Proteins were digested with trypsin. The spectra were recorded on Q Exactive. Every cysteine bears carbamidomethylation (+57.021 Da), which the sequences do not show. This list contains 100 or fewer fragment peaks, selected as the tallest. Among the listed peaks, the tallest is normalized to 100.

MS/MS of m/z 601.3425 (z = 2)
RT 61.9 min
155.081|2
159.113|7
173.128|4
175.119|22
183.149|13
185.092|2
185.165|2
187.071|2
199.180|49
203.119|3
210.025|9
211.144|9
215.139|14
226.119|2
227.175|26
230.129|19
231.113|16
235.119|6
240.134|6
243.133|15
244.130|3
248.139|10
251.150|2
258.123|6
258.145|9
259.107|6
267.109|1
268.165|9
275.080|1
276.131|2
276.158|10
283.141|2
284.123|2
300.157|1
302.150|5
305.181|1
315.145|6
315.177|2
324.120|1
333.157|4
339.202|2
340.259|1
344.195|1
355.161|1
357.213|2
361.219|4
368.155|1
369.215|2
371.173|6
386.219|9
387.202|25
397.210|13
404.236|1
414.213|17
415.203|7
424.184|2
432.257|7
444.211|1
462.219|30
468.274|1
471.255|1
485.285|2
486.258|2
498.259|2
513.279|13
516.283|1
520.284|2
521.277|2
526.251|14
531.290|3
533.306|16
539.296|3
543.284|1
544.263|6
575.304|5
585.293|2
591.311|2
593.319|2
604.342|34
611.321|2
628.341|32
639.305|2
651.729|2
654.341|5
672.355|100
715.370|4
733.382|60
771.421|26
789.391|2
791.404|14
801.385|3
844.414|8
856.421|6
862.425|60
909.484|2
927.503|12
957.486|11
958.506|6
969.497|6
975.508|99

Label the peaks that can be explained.
y1 = 175.119 | y3 = 361.219 | y4 = 432.257 | y5 = 533.306 | y6 = 604.342 | y7 = 733.382 | y8 = 862.425 | y9 = 975.508 | b2 = 227.175 | b3 = 340.259 | y3-NH3 = 344.195 | y5-NH3 = 516.283 | y7-H2O = 715.370 | y8-H2O = 844.414 | a2 = 199.180 | internal LE-CO = 215.139 | internal ATA-H2O = 226.119 | internal ASV-H2O = 240.134 | internal LE = 243.133 | internal ATA = 244.130 | internal ASV = 258.145

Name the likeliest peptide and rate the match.
LILEEATASVR, probability 99%
Further peaks fit a co-eluting peptide: QFGVVPIGEEK, 2+, precursor 601.82. Ions: y2 = 276.158 | b3 = 333.157 | y4 = 462.219 | b5 = 531.290 | y5 = 575.304 | b6 = 628.341 | y6 = 672.355 | y7 = 771.421